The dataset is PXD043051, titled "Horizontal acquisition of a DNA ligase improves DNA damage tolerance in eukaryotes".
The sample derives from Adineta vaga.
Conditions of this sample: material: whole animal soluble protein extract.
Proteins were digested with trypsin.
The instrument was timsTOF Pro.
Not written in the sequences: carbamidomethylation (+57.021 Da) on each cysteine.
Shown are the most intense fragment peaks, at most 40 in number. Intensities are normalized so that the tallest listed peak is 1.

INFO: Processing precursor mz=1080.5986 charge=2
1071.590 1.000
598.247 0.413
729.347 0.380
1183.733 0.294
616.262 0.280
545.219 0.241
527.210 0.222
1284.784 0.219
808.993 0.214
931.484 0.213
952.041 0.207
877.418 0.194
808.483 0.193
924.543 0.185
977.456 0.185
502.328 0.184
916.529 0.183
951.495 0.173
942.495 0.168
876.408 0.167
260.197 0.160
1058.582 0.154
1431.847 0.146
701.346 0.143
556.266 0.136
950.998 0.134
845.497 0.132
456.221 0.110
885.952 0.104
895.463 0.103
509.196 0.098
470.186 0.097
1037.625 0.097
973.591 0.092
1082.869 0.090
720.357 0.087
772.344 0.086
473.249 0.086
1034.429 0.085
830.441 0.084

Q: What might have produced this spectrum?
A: EQATDALFTPLKETIELLK
Reliability: confident, 99%

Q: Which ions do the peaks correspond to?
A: 260.197 -> y2 | 502.328 -> y4 | 845.497 -> y7 | 973.591 -> y8 | 1183.733 -> y10 | 1284.784 -> y11 | 1431.847 -> y12 | 808.483 -> y14 2+ | 916.529 -> y16 2+ | 952.041 -> y17 2+ | 545.219 -> b5 | 616.262 -> b6 | 729.347 -> b7 | 876.408 -> b8 | 977.456 -> b9 | 950.998 -> b17 2+ | 527.210 -> b5-H2O | 598.247 -> b6-H2O | 885.952 -> b16-NH3 2+ | 942.495 -> b17-NH3 2+ | 701.346 -> a7 | 1071.590 -> parent-H2O 2+ | 951.495 -> b17 2+ 13C

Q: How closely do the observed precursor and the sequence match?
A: By calculation the m/z is 1080.5936, which means an error of +4.7 ppm.

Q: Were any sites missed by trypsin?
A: 1 missed, following K12.

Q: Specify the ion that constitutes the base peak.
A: m/z 1071.590, ion parent-H2O 2+, the whole peptide after loss of water.